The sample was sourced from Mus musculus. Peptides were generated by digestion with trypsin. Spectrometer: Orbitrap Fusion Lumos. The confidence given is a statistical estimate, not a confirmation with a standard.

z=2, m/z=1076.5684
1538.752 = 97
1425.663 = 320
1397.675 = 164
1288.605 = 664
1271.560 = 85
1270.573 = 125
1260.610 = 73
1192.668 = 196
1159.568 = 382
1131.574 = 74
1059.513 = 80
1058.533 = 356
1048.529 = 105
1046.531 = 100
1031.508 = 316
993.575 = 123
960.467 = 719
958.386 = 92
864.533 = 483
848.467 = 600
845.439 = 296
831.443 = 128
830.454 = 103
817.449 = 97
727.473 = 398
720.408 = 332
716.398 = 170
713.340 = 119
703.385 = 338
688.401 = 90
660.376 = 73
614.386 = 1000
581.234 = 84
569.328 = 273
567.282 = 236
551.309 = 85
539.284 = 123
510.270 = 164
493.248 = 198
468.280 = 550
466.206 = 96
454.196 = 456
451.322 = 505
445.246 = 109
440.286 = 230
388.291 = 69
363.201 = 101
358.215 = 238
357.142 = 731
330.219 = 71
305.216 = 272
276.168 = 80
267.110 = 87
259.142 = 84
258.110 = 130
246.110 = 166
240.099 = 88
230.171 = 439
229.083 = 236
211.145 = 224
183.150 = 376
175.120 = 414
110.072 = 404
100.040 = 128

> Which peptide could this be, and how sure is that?
(+304.21)-YTFEDAQEHIYK(+304.21)
Confidence: high, 99%

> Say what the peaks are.
* 614.386 = y2
* 960.467 = b5
* 1288.605 = b8
* 468.280 = b1
* 451.322 = y1
* 864.533 = y4
* 110.072 = immonium H
* 727.473 = y3
* 1159.568 = b7
* 1425.663 = b9
* 1031.508 = b6
* 845.439 = b4
* 569.328 = b2
* 305.216 = intact tag
* 440.286 = a1
* 1192.668 = y7
* 716.398 = b3
* 1397.675 = a9
* 258.110 = int. QE
* 993.575 = y5
* 713.340 = b9 2+
* 1538.752 = b10
* 817.449 = a4
* 466.206 = int. AQEH
* 688.401 = a3
* 240.099 = int. QE-H2O
* 267.110 = int. EH
* 1131.574 = a7
* 1260.610 = a8

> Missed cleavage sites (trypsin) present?
None present.

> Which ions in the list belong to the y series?
y1, y2, y3, y4, y5 and y7.